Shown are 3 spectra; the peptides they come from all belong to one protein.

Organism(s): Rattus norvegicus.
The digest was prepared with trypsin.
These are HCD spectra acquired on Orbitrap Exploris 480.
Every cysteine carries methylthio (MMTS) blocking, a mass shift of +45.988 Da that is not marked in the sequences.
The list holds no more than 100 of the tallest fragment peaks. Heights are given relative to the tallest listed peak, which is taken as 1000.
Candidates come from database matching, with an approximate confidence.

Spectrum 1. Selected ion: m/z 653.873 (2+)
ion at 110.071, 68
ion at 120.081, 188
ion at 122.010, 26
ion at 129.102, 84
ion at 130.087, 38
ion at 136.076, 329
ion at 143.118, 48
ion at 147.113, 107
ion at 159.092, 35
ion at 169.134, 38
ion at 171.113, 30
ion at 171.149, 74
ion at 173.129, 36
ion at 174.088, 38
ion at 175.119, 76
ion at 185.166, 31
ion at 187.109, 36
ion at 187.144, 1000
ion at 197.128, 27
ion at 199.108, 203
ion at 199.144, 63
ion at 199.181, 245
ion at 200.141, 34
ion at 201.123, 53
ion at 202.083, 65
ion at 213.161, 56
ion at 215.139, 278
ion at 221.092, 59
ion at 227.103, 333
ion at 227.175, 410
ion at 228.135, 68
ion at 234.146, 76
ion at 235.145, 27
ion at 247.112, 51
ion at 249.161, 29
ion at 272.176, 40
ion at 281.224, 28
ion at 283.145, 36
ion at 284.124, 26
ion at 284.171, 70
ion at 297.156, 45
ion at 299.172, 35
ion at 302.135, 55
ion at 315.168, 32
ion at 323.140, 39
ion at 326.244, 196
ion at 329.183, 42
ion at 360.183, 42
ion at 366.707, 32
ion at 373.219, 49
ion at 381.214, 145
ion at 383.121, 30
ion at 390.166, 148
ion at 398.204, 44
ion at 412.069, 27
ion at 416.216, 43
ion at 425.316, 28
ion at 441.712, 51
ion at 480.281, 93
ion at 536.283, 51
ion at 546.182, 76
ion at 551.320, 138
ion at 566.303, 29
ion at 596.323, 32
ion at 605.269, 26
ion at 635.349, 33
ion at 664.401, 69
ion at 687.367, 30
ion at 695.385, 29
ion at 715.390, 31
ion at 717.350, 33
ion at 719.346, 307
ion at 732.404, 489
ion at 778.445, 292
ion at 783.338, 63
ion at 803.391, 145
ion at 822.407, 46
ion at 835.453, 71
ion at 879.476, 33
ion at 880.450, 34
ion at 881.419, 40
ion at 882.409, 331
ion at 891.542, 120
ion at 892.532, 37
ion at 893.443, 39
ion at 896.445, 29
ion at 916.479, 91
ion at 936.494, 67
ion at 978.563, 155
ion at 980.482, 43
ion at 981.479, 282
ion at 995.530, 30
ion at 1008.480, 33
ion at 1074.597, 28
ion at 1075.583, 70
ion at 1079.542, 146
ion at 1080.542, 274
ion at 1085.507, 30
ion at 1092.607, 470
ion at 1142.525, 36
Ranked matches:
  TLNSINIAVFSK, probability 0.99
Fragment assignments: 187.144: a2, 1092.607: y10, 778.445: y7, 215.139: b2, 120.081: imm. F, 978.563: y9, 381.214: y3, 551.320: y5, 147.113: y1, 480.281: y4, 129.102: y1-H2O, 234.146: y2, 1075.583: y10-NH3, 664.401: y6, 297.156: int(LNS-H2O), 398.204: b4-H2O, 416.216: b4, 329.183: b3, 130.087: y1-NH3, 299.172: int(NIA), 315.168: int(LNS), 1074.597: y10-H2O, 197.128: b2-H2O

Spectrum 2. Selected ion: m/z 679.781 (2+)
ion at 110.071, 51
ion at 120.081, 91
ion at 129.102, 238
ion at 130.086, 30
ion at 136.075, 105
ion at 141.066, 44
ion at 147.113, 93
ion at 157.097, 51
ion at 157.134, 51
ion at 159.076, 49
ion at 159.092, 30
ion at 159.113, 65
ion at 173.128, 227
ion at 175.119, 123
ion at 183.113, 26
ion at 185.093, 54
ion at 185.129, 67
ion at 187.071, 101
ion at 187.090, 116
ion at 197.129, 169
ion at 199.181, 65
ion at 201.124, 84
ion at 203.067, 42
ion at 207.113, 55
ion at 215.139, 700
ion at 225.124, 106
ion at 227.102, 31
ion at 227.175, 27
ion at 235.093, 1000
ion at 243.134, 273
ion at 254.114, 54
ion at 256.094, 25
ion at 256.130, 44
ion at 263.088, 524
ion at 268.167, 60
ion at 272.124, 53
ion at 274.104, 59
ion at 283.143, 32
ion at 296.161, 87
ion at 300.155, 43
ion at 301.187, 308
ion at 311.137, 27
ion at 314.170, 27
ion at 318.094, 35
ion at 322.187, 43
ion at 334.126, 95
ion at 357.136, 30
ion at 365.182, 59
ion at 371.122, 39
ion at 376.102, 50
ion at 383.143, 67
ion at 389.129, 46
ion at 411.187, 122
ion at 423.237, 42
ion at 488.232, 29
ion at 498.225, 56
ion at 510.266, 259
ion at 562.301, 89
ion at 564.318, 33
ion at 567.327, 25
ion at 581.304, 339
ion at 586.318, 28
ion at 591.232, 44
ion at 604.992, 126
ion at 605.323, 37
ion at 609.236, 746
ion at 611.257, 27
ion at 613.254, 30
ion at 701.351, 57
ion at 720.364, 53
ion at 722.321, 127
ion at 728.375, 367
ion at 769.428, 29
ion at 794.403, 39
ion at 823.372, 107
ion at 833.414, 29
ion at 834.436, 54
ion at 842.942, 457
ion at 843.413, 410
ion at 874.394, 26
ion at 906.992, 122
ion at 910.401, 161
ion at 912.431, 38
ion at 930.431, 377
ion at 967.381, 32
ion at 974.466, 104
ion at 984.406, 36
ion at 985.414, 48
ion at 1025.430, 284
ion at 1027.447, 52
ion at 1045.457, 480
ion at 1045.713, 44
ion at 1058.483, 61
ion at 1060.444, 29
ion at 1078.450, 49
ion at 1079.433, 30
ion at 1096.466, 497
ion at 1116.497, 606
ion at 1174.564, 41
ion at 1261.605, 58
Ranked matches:
  CLADSTLPECSK, probability 0.99
Fragment assignments: 235.093: a2, 609.236: y5, 263.088: b2, 1096.466: y10, 1025.430: y9, 129.102: y1-H2O, 910.401: y8, 722.321: y6, 823.372: y7, 334.126: b3, 147.113: y1, 383.143: y3, 274.104: int(ADS), 376.102: int(PEC), 1078.450: y10-H2O, 591.232: y5-H2O, 300.155: int(LAD), 130.086: y1-NH3, 1079.433: y10-NH3, 256.094: int(ADS-H2O)

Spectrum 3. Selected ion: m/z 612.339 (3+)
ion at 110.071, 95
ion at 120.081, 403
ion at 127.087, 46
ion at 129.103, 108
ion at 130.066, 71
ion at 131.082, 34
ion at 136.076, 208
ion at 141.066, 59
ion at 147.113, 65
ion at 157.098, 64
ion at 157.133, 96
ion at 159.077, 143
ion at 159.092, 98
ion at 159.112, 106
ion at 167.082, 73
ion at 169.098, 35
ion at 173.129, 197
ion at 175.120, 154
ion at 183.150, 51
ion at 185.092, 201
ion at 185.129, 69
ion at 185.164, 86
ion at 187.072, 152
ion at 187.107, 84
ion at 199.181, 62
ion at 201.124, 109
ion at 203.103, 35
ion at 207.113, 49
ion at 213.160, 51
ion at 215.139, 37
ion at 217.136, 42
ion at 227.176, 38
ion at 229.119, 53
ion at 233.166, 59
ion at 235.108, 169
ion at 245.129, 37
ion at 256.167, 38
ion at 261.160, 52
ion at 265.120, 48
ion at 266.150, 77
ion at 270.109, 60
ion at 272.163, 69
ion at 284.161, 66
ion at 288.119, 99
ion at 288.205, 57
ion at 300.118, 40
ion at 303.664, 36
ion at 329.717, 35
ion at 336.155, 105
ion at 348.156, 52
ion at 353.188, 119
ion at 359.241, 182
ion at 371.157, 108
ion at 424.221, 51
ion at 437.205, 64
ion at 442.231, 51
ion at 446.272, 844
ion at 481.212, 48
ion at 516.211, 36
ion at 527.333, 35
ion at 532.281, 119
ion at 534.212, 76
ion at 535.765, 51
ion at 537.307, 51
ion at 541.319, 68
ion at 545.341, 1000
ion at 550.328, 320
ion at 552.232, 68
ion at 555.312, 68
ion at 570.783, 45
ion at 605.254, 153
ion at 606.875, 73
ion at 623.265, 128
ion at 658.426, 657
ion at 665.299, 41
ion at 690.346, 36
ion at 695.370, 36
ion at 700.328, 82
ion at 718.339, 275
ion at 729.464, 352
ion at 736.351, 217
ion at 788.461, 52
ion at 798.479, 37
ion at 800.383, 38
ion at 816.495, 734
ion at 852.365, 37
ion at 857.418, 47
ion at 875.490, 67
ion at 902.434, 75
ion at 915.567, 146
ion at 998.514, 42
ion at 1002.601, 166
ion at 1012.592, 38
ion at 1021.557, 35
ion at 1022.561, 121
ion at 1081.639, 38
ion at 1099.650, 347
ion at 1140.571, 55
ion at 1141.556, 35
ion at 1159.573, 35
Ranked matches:
  ADTTYALPSVSALVSALR, probability 0.99
Fragment assignments: 545.341: y5, 446.272: y4, 816.495: y8, 658.426: y6, 729.464: y7, 1099.650: y11, 550.328: y11^2, 718.339: b7-H2O, 736.351: b7, 136.076: imm. Y, 185.092: int(PS), 359.241: y3, 235.108: int(YA), 1002.601: y10, 175.120: y1, 605.254: b6-H2O, 187.072: b2, 915.567: y9, 159.077: a2, 623.265: b6, 371.157: b4-H2O, 159.112: int(SV-CO), 336.155: int(TYA), 288.119: b3, 157.133: int(AL-CO), 185.164: int(LV-CO), 187.107: int(SV), 266.150: int(PSV-H2O), 902.434: b9-H2O, 606.875: y12^2, 167.082: int(PS-H2O), 272.163: int(SAL), 185.129: int(AL), 552.232: b5, 541.319: y11-H2O^2, 555.312: int(PSVSAL), 284.161: int(PSV), 157.098: int(PS-CO), 437.205: int(TTYA), 270.109: b3-H2O, 288.205: y2, 442.231: int(PSVSA), 213.160: int(LV), 207.113: int(YA-CO), 265.120: int(TY), 1081.639: y11-H2O, 798.479: y8-H2O, 1159.573: b12-H2O, 169.098: int(SV-H2O), 203.103: int(TT), 329.717: y6^2, 527.333: y5-H2O

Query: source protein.
Afamin (Afm, P36953).

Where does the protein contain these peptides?
CLADSTLPECSK (77-88), TLNSINIAVFSK (234-245), ADTTYALPSVSALVSALR (515-532).

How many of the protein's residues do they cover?
Of the 608 residues in the protein, the peptides cover 42, or 7%.